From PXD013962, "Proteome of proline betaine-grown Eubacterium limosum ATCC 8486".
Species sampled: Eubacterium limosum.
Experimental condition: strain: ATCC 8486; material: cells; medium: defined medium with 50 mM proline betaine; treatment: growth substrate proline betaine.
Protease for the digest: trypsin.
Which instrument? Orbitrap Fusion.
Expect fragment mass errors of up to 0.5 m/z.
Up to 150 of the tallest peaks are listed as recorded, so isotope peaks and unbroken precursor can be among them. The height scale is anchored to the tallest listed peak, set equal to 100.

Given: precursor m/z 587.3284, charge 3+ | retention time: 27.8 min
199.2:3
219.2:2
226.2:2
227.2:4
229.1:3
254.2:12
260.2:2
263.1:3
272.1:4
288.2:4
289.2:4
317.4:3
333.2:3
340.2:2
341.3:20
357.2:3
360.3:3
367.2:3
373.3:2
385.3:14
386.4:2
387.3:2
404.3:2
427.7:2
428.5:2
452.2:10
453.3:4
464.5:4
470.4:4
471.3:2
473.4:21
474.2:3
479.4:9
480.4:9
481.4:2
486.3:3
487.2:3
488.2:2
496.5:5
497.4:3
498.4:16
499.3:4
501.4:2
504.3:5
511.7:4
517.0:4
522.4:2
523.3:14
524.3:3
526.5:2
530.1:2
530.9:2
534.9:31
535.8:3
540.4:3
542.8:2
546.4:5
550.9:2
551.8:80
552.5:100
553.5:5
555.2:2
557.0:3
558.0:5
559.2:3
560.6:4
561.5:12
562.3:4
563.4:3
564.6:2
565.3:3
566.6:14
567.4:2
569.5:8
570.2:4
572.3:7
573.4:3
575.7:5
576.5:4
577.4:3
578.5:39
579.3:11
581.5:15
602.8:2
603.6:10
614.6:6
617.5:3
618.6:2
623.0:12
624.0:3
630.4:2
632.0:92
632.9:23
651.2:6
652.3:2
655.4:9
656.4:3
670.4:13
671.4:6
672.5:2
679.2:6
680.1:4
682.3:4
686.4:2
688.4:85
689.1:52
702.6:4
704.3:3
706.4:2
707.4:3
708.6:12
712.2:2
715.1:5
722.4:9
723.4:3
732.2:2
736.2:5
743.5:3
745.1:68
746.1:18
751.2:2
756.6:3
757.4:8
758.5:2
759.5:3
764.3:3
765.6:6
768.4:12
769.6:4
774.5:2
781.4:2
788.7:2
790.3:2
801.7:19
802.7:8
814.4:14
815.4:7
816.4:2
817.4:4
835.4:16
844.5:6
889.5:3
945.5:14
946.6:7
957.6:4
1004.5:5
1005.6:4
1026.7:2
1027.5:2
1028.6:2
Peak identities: y12^2 at 632.0, y13^2 at 688.4, y14^2 at 745.1, y15^3 at 534.9, b10-18^2 at 473.4, y15^2 at 801.7, b5 at 498.4, precursor-18^3 at 581.5, b4 or b8^2 at 385.3, b10-18 at 945.5, y12-18^2 at 623.0, b3-18 at 254.2, y11^2 at 603.6, b14^2 at 722.4, b5-18 at 480.4, y5 at 569.5, b10-18 isotope at 946.6, b5 isotope at 499.3, b3 at 272.1, y6 at 682.3, b5-18 isotope at 481.4
Top candidate: GTILIGTIHGDLHDIGK
ID confidence: 0.99
Theoretical neutral mass: 1758.9628 Da
Precursor mass error: +0.3 ppm
Intensity explained: 35%
Bonds covered: 8 of 16
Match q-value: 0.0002
Observed mass: 1758.963 Da